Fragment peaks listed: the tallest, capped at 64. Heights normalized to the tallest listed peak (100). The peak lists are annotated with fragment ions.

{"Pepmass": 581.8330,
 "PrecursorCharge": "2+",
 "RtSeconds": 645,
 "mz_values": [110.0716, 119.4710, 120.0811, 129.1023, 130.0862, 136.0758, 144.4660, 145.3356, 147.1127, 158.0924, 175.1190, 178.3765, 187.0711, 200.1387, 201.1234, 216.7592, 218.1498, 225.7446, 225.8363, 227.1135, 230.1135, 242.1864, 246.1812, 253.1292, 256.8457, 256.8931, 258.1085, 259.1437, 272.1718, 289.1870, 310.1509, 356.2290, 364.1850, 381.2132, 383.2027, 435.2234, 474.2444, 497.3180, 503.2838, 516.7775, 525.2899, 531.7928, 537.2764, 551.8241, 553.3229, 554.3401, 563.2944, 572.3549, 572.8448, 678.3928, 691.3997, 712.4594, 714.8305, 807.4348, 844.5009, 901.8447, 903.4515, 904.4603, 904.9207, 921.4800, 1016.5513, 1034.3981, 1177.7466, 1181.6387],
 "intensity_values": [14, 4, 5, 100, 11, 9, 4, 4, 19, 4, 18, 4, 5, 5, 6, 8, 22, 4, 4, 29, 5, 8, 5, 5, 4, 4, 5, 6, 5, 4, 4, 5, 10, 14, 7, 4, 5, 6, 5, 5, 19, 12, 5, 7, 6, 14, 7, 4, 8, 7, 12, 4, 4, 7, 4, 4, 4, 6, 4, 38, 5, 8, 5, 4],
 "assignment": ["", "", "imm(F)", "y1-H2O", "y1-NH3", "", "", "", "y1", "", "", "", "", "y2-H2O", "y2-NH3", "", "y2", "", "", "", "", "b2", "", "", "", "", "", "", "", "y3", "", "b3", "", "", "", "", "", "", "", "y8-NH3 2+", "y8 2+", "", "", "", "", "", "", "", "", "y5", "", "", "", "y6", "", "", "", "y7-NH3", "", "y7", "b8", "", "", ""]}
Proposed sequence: LKNEK(+114.04)FAAK (confidence 0.99)
Elemental formula: C52H87N15O15
Calculated mass: 1161.6506 Da
Error: +0.7 ppm
Matched intensity: 46%
From protein: Uncharacterized protein (A0A0F7STX2)
Order not shown by the fragments: K5-F6

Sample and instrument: Material from Phaffia rhodozyma was analysed. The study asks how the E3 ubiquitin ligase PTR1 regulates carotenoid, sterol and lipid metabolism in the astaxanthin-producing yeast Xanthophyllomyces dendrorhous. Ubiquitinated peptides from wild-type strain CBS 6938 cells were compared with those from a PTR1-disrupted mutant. The sample: strain: CBS 6938; genotype: wild type; material: cells; time: 12 h culture; extract: K-ε-GG ubiquitin remnant peptide enrichment. Proteolysis was carried out with trypsin. Instrument: Q Exactive HF-X; fragmentation: HCD.